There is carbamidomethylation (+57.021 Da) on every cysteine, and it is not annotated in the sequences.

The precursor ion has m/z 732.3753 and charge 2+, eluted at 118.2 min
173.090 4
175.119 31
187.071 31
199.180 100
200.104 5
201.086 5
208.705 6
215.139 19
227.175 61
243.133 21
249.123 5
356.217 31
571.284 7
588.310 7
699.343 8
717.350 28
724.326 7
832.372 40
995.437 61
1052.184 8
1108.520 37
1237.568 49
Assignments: 175.119 -> y1; 199.180 -> a2; 215.139 -> int(IE-CO); 227.175 -> b2; 243.133 -> int(IE); 356.217 -> b3; 571.284 -> y5-NH3; 588.310 -> y5; 699.343 -> y6-H2O; 717.350 -> y6; 832.372 -> y7; 995.437 -> y8; 1108.520 -> y9; 1237.568 -> y10
Matches:
* LIELYDEQGIDR, 99%
Calculated monoisotopic mass: 1462.7304 Da | Bonds covered: 7 of 11 | Residues whose order the peaks leave open: Q8-D11

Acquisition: Material from Pseudomonas aeruginosa PAO1 was analysed. The sample was digested using trypsin. Instrument = Q Exactive.